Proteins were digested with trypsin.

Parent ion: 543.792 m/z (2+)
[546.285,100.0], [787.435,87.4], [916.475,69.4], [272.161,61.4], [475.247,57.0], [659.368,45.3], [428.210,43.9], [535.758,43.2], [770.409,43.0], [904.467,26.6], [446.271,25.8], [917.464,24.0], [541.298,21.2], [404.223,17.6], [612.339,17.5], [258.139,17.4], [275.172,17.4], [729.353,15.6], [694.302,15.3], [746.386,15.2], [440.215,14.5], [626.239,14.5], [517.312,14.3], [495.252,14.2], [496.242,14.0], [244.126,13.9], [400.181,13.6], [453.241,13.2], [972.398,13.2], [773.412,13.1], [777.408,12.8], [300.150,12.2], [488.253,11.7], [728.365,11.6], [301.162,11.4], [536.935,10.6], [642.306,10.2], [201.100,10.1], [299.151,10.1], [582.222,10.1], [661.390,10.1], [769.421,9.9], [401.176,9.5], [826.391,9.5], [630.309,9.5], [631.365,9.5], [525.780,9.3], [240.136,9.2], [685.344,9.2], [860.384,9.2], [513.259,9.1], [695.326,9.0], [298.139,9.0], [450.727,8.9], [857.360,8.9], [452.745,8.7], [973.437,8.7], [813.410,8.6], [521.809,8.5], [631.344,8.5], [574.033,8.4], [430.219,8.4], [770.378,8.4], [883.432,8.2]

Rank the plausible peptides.
(cam)-LEQIAAEQK (good)

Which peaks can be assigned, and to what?
275.172 y2 +QK; 475.247 y4 +AE; 546.285 y5 +A; 659.368 y6 +I; 787.435 y7 +Q; 916.475 y8 +E; 300.150 b2 +(cam)-LE; 428.210 b3 +Q; 541.298 b4 +I; 612.339 b5 +A; 769.421 y7-H2O; 770.409 y7-NH3; 272.161 a2; 400.181 int. AAEQ

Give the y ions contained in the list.
y2, y4, y5, y6, y7 and y8.

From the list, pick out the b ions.
b2, b3, b4 and b5.

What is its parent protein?
RNA-binding protein Raly (RALY, Q9UKM9), residues 208 to 216.

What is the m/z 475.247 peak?
The m/z 475.247 peak is y4, meaning the last 4 residues (AEQK), charge 1+.